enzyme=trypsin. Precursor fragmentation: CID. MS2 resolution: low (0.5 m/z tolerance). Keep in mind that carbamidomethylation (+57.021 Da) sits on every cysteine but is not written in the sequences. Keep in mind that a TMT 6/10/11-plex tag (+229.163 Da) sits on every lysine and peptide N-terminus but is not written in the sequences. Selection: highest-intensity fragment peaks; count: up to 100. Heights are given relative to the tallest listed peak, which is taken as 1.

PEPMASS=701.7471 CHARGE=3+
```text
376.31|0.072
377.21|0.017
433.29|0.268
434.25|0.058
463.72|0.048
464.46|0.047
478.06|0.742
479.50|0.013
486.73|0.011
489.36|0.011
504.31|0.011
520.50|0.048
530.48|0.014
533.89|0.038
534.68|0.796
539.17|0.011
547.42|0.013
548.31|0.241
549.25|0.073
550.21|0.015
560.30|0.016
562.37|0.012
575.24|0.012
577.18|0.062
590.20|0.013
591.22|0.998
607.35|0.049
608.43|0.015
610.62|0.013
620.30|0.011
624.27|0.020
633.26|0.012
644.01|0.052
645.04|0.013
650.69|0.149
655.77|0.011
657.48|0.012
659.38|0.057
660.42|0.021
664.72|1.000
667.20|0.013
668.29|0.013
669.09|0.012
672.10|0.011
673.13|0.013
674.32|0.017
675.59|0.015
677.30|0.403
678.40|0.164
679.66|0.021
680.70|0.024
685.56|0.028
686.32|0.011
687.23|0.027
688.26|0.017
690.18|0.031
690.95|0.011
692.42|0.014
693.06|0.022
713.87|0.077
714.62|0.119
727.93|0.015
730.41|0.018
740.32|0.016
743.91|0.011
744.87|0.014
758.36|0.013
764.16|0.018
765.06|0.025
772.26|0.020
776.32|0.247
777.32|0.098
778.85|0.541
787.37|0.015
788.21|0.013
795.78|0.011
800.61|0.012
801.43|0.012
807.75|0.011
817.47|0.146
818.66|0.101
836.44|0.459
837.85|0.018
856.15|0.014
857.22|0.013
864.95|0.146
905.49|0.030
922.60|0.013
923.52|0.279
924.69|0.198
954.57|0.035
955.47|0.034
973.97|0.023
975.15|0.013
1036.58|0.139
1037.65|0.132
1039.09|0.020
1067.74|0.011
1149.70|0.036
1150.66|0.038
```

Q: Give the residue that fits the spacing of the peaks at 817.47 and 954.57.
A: The peaks are 137.10 apart, matching histidine (H) with residue mass 137.06.

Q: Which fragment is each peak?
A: {"376.31": "y1", "377.21": "y1 13C", "433.29": "y2", "434.25": "y2 13C", "478.06": "b6^2", "534.68": "b7^2", "548.31": "y3", "549.25": "y3 13C", "591.22": "b8^2", "607.35": "b3", "608.43": "b3 13C", "644.01": "y9^2", "659.38": "y4-18", "664.72": "b9^2", "677.30": "y4", "678.40": "y4 13C", "713.87": "b10^2", "776.32": "y5", "777.32": "y5 13C", "778.85": "b11^2", "817.47": "b5", "836.44": "b12^2", "864.95": "b13^2", "905.49": "y6-18", "923.52": "y6", "924.69": "y6 13C", "954.57": "b6", "1036.58": "y7", "1149.70": "y8"}

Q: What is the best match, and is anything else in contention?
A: TLYPLHILFVEDGK [99%]

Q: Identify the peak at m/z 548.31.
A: The peak at m/z 548.31 is assigned to y3, which represents the last 3 residues (DGK), charge 1+.

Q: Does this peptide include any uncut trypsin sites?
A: No site was missed.

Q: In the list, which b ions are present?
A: b3, b5, b6, b7, b8, b9, b10, b11, b12 and b13.

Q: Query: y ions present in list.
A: y1, y2, y3, y4, y5, y6, y7, y8 and y9.